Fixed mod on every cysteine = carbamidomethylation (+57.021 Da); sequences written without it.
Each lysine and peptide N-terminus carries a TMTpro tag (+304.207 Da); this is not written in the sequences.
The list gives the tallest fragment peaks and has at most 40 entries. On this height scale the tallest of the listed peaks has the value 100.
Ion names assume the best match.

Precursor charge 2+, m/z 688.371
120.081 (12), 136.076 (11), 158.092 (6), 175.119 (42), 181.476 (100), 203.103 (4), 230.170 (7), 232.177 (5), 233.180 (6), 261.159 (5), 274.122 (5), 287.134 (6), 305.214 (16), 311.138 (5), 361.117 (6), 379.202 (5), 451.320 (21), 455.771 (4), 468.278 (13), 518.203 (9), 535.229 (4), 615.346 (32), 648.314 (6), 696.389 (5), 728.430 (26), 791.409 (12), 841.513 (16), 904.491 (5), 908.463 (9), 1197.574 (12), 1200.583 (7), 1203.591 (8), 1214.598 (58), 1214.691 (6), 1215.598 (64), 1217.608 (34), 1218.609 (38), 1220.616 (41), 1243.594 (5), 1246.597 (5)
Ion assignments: 175.119 [y1], 615.346 [b2], 728.430 [b3], 841.513 [b4], 305.214 [whole tag], 468.278 [b1], 120.081 [immonium F], 136.076 [immonium Y], 518.203 [y4-NH3], 908.463 [y7], 361.117 [int. CAE], 158.092 [y1-NH3], 648.314 [y5], 287.134 [y2-NH3], 535.229 [y4]
Best candidate: YFLLCAER (99%)
Mods: only the fixed ones
Monoisotopic mass: 1374.7290 Da
Matched intensity: 31%
Bonds covered: 5 of 7
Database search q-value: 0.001
Precursor neutral mass: 1374.727 Da
Order not fixed by the main ion series: C5-E7

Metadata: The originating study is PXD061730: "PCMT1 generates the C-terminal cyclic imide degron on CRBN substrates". Species in the dataset: Homo sapiens and Mus musculus. Experimental condition: run type: fraction series; material: hippocampus; tmt channels: wild type and Crbn knockout mice (4 each); fraction: 4. enzyme=trypsin. Run on Orbitrap Eclipse, fragmented with HCD.